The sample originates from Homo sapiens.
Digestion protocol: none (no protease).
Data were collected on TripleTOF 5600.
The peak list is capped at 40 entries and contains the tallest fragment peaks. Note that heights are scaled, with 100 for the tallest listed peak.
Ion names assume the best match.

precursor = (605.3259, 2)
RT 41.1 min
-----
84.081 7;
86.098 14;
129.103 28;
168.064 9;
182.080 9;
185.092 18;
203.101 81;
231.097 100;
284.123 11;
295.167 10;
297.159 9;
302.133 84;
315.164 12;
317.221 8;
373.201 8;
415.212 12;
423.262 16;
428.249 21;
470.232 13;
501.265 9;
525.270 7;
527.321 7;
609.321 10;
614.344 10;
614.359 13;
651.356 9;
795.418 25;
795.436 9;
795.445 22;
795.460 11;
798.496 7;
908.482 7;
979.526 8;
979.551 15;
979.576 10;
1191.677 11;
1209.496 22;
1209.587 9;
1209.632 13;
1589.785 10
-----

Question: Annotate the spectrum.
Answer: b2 at 231.097; b3 at 302.133; a2 at 203.101; y7 at 795.418; internal GEKL at 428.249; y3 at 423.262; y9 at 979.551; L/I immonium at 86.098; precursor at 1209.632; b4 at 415.212; internal GEK at 315.164; b3-H2O at 284.123; y2 at 295.167; y5 at 609.321; y1 at 182.080; K-NH3 immonium at 84.081

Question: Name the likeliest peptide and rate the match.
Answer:
#1 TEAISVGEKLY, 99%

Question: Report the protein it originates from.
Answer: CCR4-NOT transcription complex subunit 10 (CNOT10, Q9H9A5), residues 127 to 137.

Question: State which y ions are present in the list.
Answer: y1, y2, y3, y5, y7 and y9.

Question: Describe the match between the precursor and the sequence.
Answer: The calculated m/z comes out at 605.3217, for an error of +6.9 ppm.